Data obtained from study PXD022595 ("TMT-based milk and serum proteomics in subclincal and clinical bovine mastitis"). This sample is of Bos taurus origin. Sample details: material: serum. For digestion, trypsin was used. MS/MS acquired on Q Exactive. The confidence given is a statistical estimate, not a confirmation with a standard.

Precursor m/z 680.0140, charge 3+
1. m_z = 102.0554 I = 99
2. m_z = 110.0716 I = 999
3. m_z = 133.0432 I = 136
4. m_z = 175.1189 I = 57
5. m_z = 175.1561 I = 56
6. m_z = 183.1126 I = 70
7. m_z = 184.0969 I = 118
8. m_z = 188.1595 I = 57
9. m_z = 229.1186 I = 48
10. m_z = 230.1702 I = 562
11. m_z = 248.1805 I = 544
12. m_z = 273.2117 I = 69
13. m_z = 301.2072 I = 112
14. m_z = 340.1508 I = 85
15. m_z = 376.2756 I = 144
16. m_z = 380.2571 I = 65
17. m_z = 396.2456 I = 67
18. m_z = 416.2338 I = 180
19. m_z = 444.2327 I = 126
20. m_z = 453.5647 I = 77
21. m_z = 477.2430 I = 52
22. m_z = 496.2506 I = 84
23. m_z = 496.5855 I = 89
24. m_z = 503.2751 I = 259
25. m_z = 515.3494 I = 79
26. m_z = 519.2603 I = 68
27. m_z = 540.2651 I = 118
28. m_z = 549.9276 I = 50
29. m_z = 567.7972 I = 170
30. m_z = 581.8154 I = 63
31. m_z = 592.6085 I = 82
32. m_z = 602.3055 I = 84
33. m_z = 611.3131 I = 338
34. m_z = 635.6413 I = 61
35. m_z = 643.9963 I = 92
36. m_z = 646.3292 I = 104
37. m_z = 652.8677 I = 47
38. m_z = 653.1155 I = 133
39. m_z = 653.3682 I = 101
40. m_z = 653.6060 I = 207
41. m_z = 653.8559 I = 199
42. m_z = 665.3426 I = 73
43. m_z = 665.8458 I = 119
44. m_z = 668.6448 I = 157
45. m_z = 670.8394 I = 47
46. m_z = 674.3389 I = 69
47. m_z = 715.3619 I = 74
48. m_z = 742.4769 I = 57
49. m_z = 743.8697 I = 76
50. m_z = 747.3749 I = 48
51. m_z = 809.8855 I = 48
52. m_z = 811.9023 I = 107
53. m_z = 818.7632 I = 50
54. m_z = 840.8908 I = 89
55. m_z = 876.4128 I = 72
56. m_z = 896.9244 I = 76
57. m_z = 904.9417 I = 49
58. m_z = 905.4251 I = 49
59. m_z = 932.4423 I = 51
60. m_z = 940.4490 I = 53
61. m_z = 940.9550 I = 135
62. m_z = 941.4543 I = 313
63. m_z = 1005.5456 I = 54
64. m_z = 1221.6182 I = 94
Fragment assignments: 102.0554 imm(E); 133.0432 imm(C(cam)); 230.1702 cleaved tag; 273.2117 a1+; 301.2072 b1+; 376.2756 y1+; 380.2571 y4++; 416.2338 b2+; 515.3494 y2-NH3+; 581.8154 y7++; 646.3292 b4+; 674.3389 p-NH3+++; 742.4769 y4-NH3+; 747.3749 b5+; 811.9023 y11++; 876.4128 b6+
Best hit: [TMT6plex]-ADTETENC[Carbamidomethyl]ENIRK[TMT6plex] (confidence 0.85)
Elemental formula: C77[13C]8H142N22[15N]2O31S
Calculated mass: 2037.0203 Da
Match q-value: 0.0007
Protein's organism: Bos taurus
Precursor neutral mass: 2037.020 Da
Peptide ends: one end was not made by the enzyme
Residues whose order the peaks leave open: T3-E4, N7-E9, N10-R12